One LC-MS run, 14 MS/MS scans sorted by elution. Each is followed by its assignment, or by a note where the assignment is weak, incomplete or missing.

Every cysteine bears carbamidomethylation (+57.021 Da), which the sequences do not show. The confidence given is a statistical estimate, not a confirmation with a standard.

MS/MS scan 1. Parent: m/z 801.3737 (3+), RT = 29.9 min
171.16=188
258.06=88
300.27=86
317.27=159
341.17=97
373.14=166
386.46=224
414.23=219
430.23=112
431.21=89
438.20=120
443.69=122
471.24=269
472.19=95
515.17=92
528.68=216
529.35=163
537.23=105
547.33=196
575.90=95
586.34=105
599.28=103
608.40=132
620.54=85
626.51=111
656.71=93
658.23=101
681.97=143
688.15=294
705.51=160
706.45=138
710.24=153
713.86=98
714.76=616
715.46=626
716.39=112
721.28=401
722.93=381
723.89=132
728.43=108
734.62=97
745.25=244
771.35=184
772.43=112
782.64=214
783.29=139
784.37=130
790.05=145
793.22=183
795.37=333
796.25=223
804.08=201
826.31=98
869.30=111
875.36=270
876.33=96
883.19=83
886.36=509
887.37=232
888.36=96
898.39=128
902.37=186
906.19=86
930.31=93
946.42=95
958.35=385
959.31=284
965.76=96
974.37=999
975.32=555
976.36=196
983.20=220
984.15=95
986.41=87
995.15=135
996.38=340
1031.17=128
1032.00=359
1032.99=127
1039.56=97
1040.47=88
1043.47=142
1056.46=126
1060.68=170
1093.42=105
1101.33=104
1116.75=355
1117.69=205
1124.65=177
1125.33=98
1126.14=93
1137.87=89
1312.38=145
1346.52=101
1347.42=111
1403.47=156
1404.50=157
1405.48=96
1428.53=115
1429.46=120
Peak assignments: y3 317.27, y4 414.23, y5 471.24, y6 599.28, y8 771.35, y9 886.36, y11 1056.46, y14++ 658.23, y15++ 714.76, y19++ 898.39, y21++ 983.20, y24++ 1116.75, b4 341.17, b5 438.20, b10 875.36, b11 974.37, b15 1346.52, b20++ 902.37, b22++ 995.15, b23++ 1043.47, a11 946.42, b2 or b4++ 171.16, prec-H2O+++ 795.37, y5 isotope 472.19, y8 isotope 772.43, b10 isotope 876.33, y9 isotope 887.37, b11 isotope 975.32
Suggested sequence: GP(+15.99)P(+15.99)GPP(+15.99)GPP(+15.99)GVP(+15.99)GSDGIDGDKGPP(+15.99)GK [0.65]

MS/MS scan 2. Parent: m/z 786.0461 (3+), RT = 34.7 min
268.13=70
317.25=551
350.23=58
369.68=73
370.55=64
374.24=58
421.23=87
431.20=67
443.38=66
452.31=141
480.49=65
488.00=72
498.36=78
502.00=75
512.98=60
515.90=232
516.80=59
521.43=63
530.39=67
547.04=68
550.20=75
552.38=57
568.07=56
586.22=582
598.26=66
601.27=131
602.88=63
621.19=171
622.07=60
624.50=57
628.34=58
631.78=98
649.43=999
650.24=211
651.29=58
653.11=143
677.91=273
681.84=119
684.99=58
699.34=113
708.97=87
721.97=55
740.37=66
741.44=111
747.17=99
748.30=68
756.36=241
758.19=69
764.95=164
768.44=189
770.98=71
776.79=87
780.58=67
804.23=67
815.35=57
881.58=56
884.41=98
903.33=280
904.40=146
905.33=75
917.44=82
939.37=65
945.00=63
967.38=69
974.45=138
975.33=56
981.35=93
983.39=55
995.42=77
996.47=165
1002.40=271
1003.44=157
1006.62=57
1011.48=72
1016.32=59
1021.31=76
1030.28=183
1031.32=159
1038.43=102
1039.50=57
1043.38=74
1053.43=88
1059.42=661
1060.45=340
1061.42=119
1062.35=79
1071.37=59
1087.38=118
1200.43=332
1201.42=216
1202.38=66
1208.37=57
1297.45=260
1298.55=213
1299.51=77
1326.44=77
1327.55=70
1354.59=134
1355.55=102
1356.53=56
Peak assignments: y3 317.25, y6 650.24, y7 747.17, y8 804.23, y9 917.44, y10 1030.28, y10++ 515.90, y11 1087.38, y12 1200.43, y12++ 601.27, y13 1297.45, y13++ 649.43, y14 1354.59, y14++ 677.91, b6 598.26, b7 699.34, b8 756.36, b9 903.33, b9++ 452.31, b10 1002.40, b11 1059.42, b16++ 776.79, b2-H2O 268.13, a10 974.45, y6 isotope 651.29, b9 isotope 904.40, b10 isotope 1003.44, b11 isotope 1060.45, y12 isotope 1201.42, y13 isotope 1298.55, y14 isotope 1355.55
Suggested sequence: REALGATGM(+15.99)VGPP(+15.99)GP(+15.99)P(+15.99)GPP(+15.99)GYP(+15.99)GK [0.75]

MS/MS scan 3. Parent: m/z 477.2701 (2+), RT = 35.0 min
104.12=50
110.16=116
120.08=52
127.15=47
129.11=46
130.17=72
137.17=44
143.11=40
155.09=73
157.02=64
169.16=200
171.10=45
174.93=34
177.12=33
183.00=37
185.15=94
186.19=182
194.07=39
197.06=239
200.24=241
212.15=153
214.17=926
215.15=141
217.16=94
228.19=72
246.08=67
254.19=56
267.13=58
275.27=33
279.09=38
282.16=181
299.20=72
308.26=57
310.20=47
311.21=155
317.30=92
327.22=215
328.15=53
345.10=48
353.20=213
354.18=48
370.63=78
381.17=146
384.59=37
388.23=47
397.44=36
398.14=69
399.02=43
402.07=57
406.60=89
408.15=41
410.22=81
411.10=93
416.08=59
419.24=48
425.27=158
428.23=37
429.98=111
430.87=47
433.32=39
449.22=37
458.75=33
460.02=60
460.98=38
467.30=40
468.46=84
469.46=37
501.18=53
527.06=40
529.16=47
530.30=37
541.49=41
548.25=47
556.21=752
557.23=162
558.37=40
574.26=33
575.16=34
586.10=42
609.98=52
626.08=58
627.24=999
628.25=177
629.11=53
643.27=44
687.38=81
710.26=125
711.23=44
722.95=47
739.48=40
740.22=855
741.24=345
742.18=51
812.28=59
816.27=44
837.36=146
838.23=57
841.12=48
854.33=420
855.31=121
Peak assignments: y1 155.09, y2 212.15, y3 311.21, y4 425.27, y5 556.21, y6 627.24, y7 740.22, y8 854.33, b2 214.17, b3 327.22, b4 398.14, b5 529.16, b6 643.27, y8-NH3 837.36, b2-NH3 197.06, b3-NH3 310.20, b4-NH3 381.17, a2 186.19, a3 299.20, prec-H2O++ 468.46, immonium M 104.12, y5 isotope 557.23, y6 isotope 628.25, y7 isotope 741.24, y8-NH3 isotope 838.23, y8 isotope 855.31
Suggested sequence: VNLAMNVGK(+8.01) [0.99]
Elemental formula: C34[13C]6H72N10[15N]2O12S | Precursor error: +0.1 ppm | Explained intensity: 59% | Bonds covered: 8 of 8

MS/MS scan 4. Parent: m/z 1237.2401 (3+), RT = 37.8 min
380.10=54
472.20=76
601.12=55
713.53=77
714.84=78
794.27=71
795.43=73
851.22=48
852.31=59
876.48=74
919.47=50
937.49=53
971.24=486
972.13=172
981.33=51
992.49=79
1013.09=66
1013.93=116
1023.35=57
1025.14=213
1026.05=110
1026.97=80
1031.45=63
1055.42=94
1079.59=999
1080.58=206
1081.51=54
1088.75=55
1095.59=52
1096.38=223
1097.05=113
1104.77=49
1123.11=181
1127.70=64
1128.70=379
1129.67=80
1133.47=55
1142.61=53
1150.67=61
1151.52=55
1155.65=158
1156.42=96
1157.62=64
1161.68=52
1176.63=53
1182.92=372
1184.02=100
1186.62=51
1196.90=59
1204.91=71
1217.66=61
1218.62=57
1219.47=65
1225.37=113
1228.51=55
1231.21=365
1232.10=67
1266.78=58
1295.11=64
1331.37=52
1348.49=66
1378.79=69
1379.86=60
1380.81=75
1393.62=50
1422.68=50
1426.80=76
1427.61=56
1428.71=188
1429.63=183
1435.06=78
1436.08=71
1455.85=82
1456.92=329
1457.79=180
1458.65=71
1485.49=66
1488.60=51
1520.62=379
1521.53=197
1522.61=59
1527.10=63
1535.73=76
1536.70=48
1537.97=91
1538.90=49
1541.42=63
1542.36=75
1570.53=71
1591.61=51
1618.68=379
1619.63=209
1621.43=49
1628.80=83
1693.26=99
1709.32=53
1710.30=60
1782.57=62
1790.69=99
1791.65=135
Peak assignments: no ion series assigned
Suggested sequence: no confident match

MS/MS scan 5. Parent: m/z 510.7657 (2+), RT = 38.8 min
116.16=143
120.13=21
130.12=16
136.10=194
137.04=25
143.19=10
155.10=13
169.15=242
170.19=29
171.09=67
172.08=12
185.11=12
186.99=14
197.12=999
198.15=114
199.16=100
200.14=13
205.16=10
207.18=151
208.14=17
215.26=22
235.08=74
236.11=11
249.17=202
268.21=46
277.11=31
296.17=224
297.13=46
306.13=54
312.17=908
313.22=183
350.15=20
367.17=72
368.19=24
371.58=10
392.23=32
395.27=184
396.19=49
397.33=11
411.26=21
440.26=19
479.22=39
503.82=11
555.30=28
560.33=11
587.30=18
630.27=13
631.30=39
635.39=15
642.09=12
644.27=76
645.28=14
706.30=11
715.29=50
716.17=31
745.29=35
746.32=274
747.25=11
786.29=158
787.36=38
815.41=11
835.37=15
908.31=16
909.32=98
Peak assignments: y2 268.21, y6 644.27, y7 715.29, y8 786.29, b2 235.08, b3 306.13, a2 207.18, immonium F 120.13, immonium Y 136.10, y6 isotope 645.28, y8 isotope 787.36
Suggested sequence: AYAAGFGDLK(+8.01) [0.90]
Elemental formula: C41[13C]6H69N9[15N]2O14 | Precursor error: +0.1 ppm | Explained intensity: 16% | Bonds covered: 4 of 9

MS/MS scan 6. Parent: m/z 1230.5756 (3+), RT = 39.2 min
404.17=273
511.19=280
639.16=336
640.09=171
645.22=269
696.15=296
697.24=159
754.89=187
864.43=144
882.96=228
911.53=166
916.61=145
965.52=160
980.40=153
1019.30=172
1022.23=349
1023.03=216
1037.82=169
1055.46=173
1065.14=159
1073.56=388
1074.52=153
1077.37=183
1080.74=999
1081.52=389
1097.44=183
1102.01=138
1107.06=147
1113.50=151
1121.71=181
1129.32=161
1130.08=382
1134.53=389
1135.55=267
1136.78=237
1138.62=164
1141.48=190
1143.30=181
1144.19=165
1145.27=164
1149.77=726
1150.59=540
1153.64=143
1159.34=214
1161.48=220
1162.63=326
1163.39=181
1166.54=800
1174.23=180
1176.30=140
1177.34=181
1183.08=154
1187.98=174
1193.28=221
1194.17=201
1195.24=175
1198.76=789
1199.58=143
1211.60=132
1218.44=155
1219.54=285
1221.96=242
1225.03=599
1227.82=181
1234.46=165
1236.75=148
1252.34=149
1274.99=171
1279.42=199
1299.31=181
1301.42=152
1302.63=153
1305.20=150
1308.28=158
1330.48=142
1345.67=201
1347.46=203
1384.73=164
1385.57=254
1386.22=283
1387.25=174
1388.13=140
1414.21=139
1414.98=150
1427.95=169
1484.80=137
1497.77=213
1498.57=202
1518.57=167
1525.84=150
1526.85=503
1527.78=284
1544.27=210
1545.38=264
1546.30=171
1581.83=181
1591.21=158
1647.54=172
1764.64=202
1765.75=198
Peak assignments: no ion series assigned
Suggested sequence: no peptide assigned

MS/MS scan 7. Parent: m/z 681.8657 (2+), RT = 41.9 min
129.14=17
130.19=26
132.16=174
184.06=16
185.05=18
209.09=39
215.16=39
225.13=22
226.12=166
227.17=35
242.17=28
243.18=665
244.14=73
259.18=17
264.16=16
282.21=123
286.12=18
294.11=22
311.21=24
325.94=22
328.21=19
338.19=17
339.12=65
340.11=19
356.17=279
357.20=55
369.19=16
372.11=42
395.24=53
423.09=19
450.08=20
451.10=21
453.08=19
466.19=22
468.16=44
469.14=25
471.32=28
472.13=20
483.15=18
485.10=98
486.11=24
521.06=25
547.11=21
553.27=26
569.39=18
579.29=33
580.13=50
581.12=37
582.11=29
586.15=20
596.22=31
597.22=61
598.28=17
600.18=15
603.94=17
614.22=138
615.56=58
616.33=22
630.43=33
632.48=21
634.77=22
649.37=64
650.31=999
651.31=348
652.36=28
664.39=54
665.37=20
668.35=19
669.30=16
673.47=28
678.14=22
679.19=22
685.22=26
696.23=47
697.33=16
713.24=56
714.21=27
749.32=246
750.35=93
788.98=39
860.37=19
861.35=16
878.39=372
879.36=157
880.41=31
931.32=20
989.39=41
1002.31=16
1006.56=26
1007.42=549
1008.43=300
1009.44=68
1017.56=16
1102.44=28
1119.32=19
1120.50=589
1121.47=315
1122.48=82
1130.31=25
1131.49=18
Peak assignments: y1 185.05, y2 282.21, y3 395.24, y4 466.19, y5 553.27, y6 650.31, y7 749.32, y8 878.39, y9 1007.42, y10 1120.50, b2 243.18, b3 356.17, b4 485.10, b5 614.22, b6 713.24, y9-H2O 989.39, y10-H2O 1102.44, b2-NH3 226.12, b3-NH3 339.12, b4-NH3 468.16, b5-H2O 596.22, b5-NH3 597.22, b6-NH3 696.23, a6 685.22, b3 isotope 357.20, b4 isotope 486.11, b5-NH3 isotope 598.28, y6 isotope 651.31, b6-NH3 isotope 697.33, b6 isotope 714.21, y7 isotope 750.35, y9 isotope 1008.43, y10 isotope 1121.47
Suggested sequence: NQLEEVPSALPR(+10.01) [0.99]
Elemental formula: C52[13C]6H97N13[15N]4O20 | Precursor error: -0.7 ppm | Explained intensity: 74% | Bonds covered: 10 of 11

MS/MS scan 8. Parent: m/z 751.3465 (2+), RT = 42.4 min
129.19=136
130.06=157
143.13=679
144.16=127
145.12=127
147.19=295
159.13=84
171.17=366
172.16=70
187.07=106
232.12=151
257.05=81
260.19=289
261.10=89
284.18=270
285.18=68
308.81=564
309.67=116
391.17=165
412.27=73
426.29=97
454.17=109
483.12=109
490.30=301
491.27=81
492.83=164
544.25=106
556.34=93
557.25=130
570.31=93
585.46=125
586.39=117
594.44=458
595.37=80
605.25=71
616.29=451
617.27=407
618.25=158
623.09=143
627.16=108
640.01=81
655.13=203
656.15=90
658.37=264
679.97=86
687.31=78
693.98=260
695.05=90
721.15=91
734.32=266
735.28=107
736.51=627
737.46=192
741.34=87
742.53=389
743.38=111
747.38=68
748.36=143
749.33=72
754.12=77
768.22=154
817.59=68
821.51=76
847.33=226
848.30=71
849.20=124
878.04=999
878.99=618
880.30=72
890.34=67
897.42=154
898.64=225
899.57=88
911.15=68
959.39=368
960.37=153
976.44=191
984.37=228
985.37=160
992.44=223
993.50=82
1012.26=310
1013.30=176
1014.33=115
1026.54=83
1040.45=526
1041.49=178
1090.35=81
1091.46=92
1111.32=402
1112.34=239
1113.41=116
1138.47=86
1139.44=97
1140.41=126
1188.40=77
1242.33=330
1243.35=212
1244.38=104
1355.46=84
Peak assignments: y2 260.19, y3 391.17, y4 490.30, y5 605.25, y6 734.32, y7 847.33, y8 984.37, y8++ 492.83, y9 1113.41, y9++ 557.25, y11++ 658.37, b2 187.07, b6 655.13, b7 768.22, b9 1012.26, b10 1111.32, b11 1242.33, b12 1355.46, b8-NH3 880.30, a6 627.16, prec-H2O++ 742.53, y4 isotope 491.27, b6 isotope 656.15, y6 isotope 735.28, y7 isotope 848.30, y8 isotope 985.37, b9 isotope 1013.30, b10 isotope 1112.34, b11 isotope 1243.35
Suggested sequence: DASDQ(+0.98)HIEDVMLK [0.98]
Elemental formula: C62H100N16O25S | Precursor error: +1.2 ppm | Explained intensity: 30% | Bonds covered: 10 of 12

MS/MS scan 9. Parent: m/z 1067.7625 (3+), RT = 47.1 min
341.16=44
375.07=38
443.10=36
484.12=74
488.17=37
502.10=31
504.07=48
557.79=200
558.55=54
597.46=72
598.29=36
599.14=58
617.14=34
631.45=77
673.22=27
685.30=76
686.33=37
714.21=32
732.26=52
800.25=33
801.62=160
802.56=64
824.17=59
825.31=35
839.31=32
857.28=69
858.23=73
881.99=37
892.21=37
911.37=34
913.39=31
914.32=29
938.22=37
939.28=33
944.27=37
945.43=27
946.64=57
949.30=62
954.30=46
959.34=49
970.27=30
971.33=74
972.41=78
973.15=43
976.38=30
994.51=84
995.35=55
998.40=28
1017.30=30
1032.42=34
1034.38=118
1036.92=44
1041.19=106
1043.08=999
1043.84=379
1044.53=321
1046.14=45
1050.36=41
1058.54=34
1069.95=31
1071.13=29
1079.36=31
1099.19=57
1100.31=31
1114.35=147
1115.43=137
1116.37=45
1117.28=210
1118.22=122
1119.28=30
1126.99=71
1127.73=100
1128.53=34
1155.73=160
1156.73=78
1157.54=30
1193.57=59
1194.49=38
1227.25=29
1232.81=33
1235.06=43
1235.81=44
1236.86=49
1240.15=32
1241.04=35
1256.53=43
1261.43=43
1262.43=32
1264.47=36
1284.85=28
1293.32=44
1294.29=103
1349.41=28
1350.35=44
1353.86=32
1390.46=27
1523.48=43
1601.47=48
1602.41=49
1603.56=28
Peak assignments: y6 685.30, y7 800.25, y8 857.28, y9 1017.30, y10 1114.35, y10++ 557.79, y11 1261.43, y12 1390.46, y14 1601.47, y14++ 801.62, y17++ 994.51, y18++ 1043.08, y20++ 1126.99, y21++ 1155.73, b4 375.07, b5 504.07, b6 617.14, b7 732.26, b8 892.21, b9 949.30, b10 1046.14, b11 1117.28, b19++ 1044.53, b6-H2O 599.14, b7-H2O 714.21, y18-NH3++ or y18-H2O++ 1034.38, y6 isotope 686.33, b11 isotope 1118.22, y11 isotope 1262.43, y14 isotope 1602.41
Suggested sequence: DGSDELDCGPAPPCEPNEFPCGN(+0.98)GHCALK [0.90]
Elemental formula: C130H193N37O50S4 | Precursor error: +2.4 ppm | Explained intensity: 49% | Bonds covered: 17 of 28

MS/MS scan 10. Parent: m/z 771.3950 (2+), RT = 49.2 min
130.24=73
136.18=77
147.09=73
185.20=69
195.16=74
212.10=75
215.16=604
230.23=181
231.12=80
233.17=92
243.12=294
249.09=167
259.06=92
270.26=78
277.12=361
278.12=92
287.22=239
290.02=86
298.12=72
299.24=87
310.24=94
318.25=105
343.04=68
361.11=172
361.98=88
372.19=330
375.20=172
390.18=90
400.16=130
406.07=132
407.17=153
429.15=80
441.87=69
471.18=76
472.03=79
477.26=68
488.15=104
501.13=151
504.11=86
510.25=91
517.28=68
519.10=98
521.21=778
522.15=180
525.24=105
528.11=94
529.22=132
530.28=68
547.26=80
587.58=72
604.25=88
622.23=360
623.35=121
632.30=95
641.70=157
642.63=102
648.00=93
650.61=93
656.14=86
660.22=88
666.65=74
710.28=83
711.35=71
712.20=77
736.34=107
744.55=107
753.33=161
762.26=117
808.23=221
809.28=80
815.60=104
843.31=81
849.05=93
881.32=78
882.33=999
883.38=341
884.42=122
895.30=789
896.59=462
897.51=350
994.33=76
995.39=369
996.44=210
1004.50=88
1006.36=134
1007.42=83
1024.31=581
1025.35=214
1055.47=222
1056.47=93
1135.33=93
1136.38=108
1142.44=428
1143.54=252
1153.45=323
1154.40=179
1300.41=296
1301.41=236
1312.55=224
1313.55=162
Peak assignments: y1 185.20, y2 298.12, y5 656.14, y7 882.33, y7++ 441.87, y8 995.39, y9 1142.44, y11 1312.55, b4 400.16, b5 547.26, b6 660.22, b2-H2O 212.10, b5-H2O 529.22, a3 259.06, a4 372.19, a6 632.30, prec-H2O++ 762.26, y7 isotope 883.38, y8 isotope 996.44, y9 isotope 1143.54, y11 isotope 1313.55
Suggested sequence: TQGLFLPEDENLR(+10.01) [0.99]
Elemental formula: C61[13C]6H106N14[15N]4O23 | Precursor error: -0.4 ppm | Explained intensity: 26% | Bonds covered: 7 of 12

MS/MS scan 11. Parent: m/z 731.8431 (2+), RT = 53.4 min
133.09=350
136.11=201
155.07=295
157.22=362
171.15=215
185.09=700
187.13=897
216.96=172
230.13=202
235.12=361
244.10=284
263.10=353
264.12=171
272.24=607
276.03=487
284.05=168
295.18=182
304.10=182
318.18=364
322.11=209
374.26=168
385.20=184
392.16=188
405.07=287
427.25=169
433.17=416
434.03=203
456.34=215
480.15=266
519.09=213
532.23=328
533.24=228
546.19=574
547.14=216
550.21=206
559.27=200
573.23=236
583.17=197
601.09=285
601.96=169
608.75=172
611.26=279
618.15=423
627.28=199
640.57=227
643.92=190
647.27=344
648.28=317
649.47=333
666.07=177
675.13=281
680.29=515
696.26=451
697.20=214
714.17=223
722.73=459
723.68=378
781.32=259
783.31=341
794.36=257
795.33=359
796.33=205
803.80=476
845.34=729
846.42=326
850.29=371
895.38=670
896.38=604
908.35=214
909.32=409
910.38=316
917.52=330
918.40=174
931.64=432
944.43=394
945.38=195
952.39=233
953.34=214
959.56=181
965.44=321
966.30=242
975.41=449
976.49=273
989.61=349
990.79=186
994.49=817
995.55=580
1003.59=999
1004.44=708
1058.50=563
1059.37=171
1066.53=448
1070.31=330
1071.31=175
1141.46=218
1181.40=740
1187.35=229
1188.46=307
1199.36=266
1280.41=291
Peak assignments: y1 155.07, y2 318.18, y3 433.17, y4 546.19, y6 845.34, y7 944.43, y8 1058.50, b2 276.03, b3 405.07, b4 519.09, b5 618.15, b5-NH3 601.09, b6-NH3 714.17, a1 133.09, prec-H2O++ 722.73, immonium Y 136.11, y4 isotope 547.14, y6 isotope 846.42, y7 isotope 945.38, y8 isotope 1059.37
Suggested sequence: CDENVLWLDYK(+8.01) [0.99]
Elemental formula: C59[13C]6H95N13[15N]2O21S | Precursor error: +1.8 ppm | Explained intensity: 22% | Bonds covered: 8 of 10

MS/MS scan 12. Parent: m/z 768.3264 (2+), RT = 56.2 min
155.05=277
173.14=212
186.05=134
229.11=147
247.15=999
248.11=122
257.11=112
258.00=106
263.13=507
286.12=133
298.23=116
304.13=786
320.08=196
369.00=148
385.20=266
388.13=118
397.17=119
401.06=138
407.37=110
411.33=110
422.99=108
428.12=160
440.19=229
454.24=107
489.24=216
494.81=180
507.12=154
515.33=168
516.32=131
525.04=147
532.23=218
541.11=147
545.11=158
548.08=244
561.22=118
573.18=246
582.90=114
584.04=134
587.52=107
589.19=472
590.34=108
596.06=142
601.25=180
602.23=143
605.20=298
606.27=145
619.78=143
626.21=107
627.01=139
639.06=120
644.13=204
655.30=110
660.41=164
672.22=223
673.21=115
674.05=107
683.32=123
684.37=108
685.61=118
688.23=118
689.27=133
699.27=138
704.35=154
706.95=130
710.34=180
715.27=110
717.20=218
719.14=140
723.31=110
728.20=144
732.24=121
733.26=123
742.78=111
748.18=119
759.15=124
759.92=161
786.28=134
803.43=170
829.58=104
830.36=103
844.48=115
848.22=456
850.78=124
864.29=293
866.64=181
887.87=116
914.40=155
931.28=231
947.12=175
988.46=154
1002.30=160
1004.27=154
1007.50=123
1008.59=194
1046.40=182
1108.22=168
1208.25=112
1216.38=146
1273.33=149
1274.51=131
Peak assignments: y2 247.15, y3 304.13, y5 548.08, y6 605.20, y7 733.26, y8 864.29, b3 186.05, b4 257.11, b5 385.20, b7 573.18, b8 672.22, b10 931.28, b11 988.46, y7-H2O 715.27, b9-NH3 786.28, a4 or y2-H2O 229.11, y6 isotope 606.27, b8 isotope 673.21
Suggested sequence: AGGAQMGVMQGP(+15.99)MGPM [0.55]; else AGGAQMGVMQGPM(+15.99)GPM [0.45]

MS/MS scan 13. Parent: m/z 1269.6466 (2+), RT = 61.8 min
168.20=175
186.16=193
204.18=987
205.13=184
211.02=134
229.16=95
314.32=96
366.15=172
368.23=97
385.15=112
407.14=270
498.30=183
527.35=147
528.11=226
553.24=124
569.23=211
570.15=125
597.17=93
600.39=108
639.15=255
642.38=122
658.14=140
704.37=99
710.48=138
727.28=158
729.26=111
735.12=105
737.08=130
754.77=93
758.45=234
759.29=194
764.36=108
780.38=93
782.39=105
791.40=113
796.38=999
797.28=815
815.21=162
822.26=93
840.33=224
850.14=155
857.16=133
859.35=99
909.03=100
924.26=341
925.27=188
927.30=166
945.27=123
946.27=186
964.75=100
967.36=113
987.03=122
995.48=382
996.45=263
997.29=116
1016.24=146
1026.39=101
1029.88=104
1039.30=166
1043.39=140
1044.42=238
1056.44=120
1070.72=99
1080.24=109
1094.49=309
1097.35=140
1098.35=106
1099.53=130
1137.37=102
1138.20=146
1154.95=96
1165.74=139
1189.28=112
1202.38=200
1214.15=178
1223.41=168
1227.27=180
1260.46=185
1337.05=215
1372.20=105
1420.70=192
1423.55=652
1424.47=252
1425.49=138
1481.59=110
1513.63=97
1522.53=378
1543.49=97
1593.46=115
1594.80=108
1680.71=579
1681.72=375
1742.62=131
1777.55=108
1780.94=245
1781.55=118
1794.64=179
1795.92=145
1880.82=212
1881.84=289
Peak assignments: y6 642.38, y8 796.38, y9 924.26, y10 995.48, y11 1094.49, y12 1223.41, y14 1423.55, y15 1522.53, y17 1680.71, y19 1880.82, b7 658.14, b10 945.27, b11 1016.24, b13 1202.38, b16 1543.49, b18 1742.62, y5-NH3 528.11, b4-H2O 385.15, b6-H2O 569.23, b8-H2O 727.28, b9-H2O 840.33, b10-H2O 927.30, b12-H2O 1097.35, prec-H2O++ 1260.46, y9 isotope 925.27, y10 isotope 996.45, b12-H2O isotope 1098.35, y14 isotope 1424.47, y17 isotope 1681.72, y19 isotope 1881.84
Suggested sequence: SSMPLAASISAVSLEVAQPGPSEGPR [0.90]
Elemental formula: C108H180N30O38S | Precursor error: -0.4 ppm | Explained intensity: 41% | Bonds covered: 12 of 25

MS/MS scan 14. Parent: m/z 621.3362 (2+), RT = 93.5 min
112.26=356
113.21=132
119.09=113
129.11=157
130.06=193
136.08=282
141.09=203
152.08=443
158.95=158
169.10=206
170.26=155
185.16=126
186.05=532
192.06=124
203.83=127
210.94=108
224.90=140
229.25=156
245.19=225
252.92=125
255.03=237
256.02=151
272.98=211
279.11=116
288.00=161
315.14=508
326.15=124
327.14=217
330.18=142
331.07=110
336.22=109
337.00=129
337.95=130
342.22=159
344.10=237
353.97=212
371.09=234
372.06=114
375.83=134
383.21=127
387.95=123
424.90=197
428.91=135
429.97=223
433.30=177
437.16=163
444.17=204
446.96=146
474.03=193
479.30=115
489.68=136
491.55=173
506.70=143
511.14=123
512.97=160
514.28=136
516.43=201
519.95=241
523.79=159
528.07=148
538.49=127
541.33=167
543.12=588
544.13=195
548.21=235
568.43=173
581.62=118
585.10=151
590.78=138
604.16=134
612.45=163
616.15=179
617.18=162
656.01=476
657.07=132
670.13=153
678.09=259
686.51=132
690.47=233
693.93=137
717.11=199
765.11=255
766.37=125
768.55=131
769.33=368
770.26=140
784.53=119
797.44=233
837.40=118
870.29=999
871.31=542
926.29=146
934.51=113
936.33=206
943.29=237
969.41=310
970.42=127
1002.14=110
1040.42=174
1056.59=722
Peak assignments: y2 315.14, y3 429.97, y4 543.12, y5 656.01, y6 769.33, y7 870.29, y8 969.41, y9 1056.59, b2 186.05, b3 272.98, b3-H2O 255.03, b4-H2O 353.97, a4 344.10, prec-H2O++ 612.45, y4 isotope 544.13, y5 isotope 657.07, y6 isotope 770.26, y7 isotope 871.31, y8 isotope 970.42
Suggested sequence: GQSVTLILDCK(+8.01) [0.99]
Elemental formula: C46[13C]6H92N12[15N]2O18S | Precursor error: +0.1 ppm | Explained intensity: 34% | Bonds covered: 8 of 10

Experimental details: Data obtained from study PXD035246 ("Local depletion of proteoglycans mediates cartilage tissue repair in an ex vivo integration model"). Material from Sus scrofa domesticus was analysed. Explants homogenized in Tris with inhibitors, reduced with DTT, alkylated with iodoacetamide, GuHCl resuspension, trypsin digestion, C18 SPE; nanoLC on 50 cm EASY-Spray C18, 60 min gradient, Orbitrap Fusion Lumos DDA with CID ion-trap MS2. Protease used: trypsin. The instrument in this experiment was Orbitrap Fusion Lumos; ions were fragmented by HCD. Low-resolution MS/MS; allow 0.5 m/z on fragment masses.